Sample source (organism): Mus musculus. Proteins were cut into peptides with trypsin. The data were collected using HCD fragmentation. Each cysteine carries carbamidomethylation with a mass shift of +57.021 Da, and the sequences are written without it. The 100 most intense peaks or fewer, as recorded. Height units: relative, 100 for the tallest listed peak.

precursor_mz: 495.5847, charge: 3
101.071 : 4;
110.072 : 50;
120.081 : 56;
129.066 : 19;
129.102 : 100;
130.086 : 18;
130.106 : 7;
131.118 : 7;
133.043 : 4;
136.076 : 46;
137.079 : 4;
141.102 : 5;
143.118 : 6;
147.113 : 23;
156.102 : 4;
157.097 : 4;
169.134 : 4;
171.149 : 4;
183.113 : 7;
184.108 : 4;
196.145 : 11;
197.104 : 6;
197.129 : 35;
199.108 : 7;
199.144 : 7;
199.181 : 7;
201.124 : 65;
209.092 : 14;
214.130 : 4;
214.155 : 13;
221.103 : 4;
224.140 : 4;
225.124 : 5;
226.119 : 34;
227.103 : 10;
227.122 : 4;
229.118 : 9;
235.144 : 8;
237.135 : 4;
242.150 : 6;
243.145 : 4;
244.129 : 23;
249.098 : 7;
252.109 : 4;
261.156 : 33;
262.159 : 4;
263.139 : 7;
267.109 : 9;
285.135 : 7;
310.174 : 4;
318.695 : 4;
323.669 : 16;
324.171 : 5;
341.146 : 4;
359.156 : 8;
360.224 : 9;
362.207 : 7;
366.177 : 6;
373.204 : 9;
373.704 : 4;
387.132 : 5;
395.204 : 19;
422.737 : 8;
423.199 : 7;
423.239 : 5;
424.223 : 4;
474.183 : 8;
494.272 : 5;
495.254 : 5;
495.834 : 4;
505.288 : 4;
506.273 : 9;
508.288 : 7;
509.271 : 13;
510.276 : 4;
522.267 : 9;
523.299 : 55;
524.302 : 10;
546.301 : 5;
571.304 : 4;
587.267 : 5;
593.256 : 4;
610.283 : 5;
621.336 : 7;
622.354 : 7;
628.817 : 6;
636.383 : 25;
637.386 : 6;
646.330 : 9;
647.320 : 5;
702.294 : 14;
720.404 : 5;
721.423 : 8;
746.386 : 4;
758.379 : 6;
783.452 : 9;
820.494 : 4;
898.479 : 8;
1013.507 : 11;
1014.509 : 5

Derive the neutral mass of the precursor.
1483.732 Da = 3 × (m/z − 1.00728).

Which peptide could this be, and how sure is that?
* DLDKDDFLGRYK | high, 99%

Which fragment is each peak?
- 120.081: immonium F
- 129.102: y1-H2O
- 130.086: y1-NH3
- 130.106: y1-H2O isotope
- 136.076: immonium Y
- 137.079: immonium Y isotope
- 147.113: y1
- 201.124: a2
- 229.118: b2
- 285.135: b5-H2O 2+
- 310.174: y2
- 318.695: y5 2+
- 359.156: internal DKD
- 474.183: internal DKDD
- 505.288: y4-H2O
- 506.273: y4-NH3
- 523.299: y4
- 524.302: y4 isotope
- 571.304: y9 2+
- 587.267: b5
- 628.817: y10 2+
- 636.383: y5
- 637.386: y5 isotope
- 702.294: b6
- 783.452: y6
- 898.479: y7
- 1013.507: y8
- 1014.509: y8 isotope
Apparently also in the isolation window: QIGVEHVVVYVNK, 3+, precursor 495.28. Ions: b2 242.150, y2 261.156, y3 360.224, y5 622.354, y6 721.423, y7 820.494